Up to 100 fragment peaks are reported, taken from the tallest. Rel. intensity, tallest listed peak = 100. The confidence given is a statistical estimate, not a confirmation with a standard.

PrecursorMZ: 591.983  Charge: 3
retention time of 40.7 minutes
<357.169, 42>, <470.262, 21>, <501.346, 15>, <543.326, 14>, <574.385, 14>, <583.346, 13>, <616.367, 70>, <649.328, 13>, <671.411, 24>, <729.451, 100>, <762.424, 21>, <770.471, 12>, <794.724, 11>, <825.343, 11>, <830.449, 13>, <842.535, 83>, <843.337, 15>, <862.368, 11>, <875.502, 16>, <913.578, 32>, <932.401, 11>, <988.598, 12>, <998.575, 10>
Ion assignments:
470.262  internal-IIDQ
501.346  y4
616.367  y5
729.451  y6
842.535  y7
843.337  b9-H2O
913.578  y8
932.401  b10
Ranking:
1) ASSGDLDNTAIIDQILK [0.90]
Mods: none
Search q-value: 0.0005
Precursor neutral mass: 1772.927 Da
Residues the ladder does not order: A1-T9, Q14-K17

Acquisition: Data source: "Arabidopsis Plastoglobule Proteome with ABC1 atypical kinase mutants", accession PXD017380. Sample: Arabidopsis thaliana. Recorded for this sample: strain: Col-0; time: 2.5 weeks growth; medium: soil, 16 hour photoperiod. The digesting enzyme was trypsin. MS/MS acquired on Q Exactive.